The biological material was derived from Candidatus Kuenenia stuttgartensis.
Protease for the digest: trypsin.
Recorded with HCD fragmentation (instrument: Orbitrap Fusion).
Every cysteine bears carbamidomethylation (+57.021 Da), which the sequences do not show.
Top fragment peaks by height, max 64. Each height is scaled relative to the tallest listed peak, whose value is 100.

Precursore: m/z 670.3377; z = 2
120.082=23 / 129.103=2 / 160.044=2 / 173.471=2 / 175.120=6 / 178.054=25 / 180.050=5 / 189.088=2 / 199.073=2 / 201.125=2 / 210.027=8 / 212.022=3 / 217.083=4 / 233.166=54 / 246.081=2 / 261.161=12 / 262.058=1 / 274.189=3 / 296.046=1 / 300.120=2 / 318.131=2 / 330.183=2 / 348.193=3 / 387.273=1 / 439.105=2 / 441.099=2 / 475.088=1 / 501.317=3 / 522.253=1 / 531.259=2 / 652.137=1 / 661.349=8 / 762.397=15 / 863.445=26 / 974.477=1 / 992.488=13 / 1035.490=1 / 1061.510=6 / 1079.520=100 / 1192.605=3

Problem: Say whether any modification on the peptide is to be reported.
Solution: No modification to report.

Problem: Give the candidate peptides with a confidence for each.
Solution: FISETTCNLVR (99%)

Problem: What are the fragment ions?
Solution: 175.120 y1 +R; 274.189 y2 +V; 387.273 y3 +L; 501.317 y4 +N; 661.349 y5 +C; 762.397 y6 +T; 863.445 y7 +T; 992.488 y8 +E; 1079.520 y9 +S; 1192.605 y10 +I; 261.161 b2 +FI; 348.193 b3 +S; 974.477 y8-H2O; 1061.510 y9-H2O; 531.259 y9-H2O++; 330.183 b3-H2O; 233.166 a2; 189.088 int(SE-CO); 199.073 int(SE-H2O); 201.125 int(IS); 217.083 int(SE); 300.120 int(SET-H2O); 318.131 int(SET); 120.082 imm(F)